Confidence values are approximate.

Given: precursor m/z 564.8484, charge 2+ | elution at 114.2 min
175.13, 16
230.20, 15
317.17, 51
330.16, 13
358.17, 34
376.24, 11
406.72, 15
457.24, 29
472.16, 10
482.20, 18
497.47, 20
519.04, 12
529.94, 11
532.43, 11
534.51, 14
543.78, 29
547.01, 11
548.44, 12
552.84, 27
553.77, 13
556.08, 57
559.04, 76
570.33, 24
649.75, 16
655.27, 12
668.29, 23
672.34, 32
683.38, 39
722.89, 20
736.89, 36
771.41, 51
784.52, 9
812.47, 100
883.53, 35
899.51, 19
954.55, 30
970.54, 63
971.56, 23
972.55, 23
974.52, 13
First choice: [TMT6plex]-QVLLEAAR (confident, 99%)
PTMs: a TMT 6/10/11-plex tag on the N-terminus
Formula: C47[13C]4H90N13[15N]O14
Precursor error: -3.8 ppm
Matched intensity: 48%
Bonds covered: 7 of 7
Protein's organism: Rattus norvegicus
Measured neutral mass: 1127.682 Da
Cleavage: one end was not made by the enzyme
Residues whose order the peaks leave open: none
Matched peaks: 175.13: y(1) +R; 317.17: y(3) +AA; 672.34: y(6) +LLE; 771.41: y(7) +V; 358.17: b(1) +[TMT6plex]-Q; 457.24: b(2) +V; 570.33: b(3) +L; 683.38: b(4) +L; 812.47: b(5) +E; 883.53: b(6) +A; 954.55: b(7) +A; 330.16: a(1); 556.08: p-H2O 2+

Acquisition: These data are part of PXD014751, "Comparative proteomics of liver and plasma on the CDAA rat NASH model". The sample derives from Rattus norvegicus. Recorded for this sample: strain: Han Wistar (RjHan:WI); time: 12 weeks on diet; diet: CDAA and CSAA animals mixed in one TMT plex. Proteolytic enzyme: trypsin. Fragment spectra were generated by CID and measured on Orbitrap Fusion Lumos. Expect fragment mass errors of up to 0.5 m/z.